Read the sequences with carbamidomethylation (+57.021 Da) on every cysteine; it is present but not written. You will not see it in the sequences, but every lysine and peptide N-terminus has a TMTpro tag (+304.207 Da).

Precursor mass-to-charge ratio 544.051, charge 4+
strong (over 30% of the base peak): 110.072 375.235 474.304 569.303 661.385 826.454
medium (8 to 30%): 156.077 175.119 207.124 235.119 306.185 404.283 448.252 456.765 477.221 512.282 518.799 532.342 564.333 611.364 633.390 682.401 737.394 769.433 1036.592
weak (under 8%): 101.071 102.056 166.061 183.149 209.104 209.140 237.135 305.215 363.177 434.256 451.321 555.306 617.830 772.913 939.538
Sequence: VQEPHQNPLGSAHVSIR 0.99
PTMs: only the fixed ones
Chemical formula: C88[13C]7H154N28[15N]2O28
Intensity explained: 91%
Bond coverage: 14 of 16
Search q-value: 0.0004
Protein's organism: Homo sapiens
Annotation:
mz,ion
101.071,Q immonium
102.056,E immonium
110.072,H immonium
175.119,y1
207.124,internal PH-CO
209.104,internal AH
209.140,internal HV-CO
235.119,internal PH
237.135,internal HV
305.215,tag ion
306.185,y5++
363.177,internal PHQ
375.235,y3
404.283,b1
448.252,b5++
474.304,y4
477.221,internal PHQN
512.282,b6++
518.799,y10++
532.342,b2
569.303,b7++
611.364,y5
617.830,b8++
633.390,a3
661.385,b3
682.401,y6
737.394,b11-H2O++
769.433,y7
772.913,b12-H2O++
826.454,y8
939.538,y9
1036.592,y10

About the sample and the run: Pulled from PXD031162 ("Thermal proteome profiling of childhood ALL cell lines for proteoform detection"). This sample is of Homo sapiens origin. The sample: material: cells; health: childhood B cell precursor acute lymphoblastic leukemia; extract: soluble protein after heat treatment; fraction: 55. Proteins were cut into peptides with trypsin. Spectra from Q Exactive HF, fragmentation method HCD.